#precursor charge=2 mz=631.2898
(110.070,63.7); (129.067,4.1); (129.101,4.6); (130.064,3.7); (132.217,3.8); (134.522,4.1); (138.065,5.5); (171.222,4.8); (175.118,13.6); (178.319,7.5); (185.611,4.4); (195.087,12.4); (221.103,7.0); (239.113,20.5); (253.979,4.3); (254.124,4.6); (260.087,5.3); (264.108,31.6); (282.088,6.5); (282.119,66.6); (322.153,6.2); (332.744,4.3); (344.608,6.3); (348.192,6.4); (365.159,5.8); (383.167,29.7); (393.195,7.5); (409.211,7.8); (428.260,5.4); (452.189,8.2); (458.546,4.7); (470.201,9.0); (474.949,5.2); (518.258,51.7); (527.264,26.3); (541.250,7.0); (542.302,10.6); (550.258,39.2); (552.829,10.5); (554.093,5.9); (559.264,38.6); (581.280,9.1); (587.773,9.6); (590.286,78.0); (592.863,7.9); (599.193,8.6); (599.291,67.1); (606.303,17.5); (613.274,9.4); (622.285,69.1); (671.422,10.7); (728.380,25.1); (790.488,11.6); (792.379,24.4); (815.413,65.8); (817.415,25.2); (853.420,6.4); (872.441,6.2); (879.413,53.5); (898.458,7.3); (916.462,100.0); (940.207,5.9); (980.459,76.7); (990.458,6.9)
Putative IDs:
#1 SGHTSWNVAM[+15.9949]R	firm
PTMs: oxidation on M10
Elemental formula: C52H80N18O17S
Error: -1.5 ppm
Explained intensity: 72%
Cleavages seen: 9 of 10
Observed mass: 1260.565 Da
Labelled peaks:
m/z 110.070: immonium H
m/z 175.118: y(1)
m/z 195.087: GH internal
m/z 221.103: HT-H2O internal
m/z 239.113: HT internal
m/z 254.124: a(3)
m/z 264.108: b(3)-H2O
m/z 282.119: b(3)
m/z 322.153: y(2)
m/z 365.159: b(4)-H2O
m/z 383.167: b(4)
m/z 393.195: y(3)
m/z 428.260: y(4)-CH4SO
m/z 452.189: b(5)-H2O
m/z 470.201: b(5)
m/z 527.264: y(9)-CH4SO^2
m/z 542.302: y(5)-CH4SO
m/z 550.258: y(9)-H2O^2
m/z 559.264: y(9)^2
m/z 587.773: y(10)^2
m/z 599.291: p-CH4SO^2
m/z 606.303: y(5)
m/z 622.285: p-H2O^2
m/z 728.380: y(6)-CH4SO
m/z 792.379: y(6)
m/z 815.413: y(7)-CH4SO
m/z 879.413: y(7)
m/z 916.462: y(8)-CH4SO
m/z 980.459: y(8)

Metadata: The study covers Yarrowia lipolytica and Rhodotorula toruloides. The sample: strain: IFO0880; material: cells; method: label-free data-dependent acquisition, Orbitrap Fusion Lumos. The proteins underwent trypsin digestion. Fragmentation technique: HCD.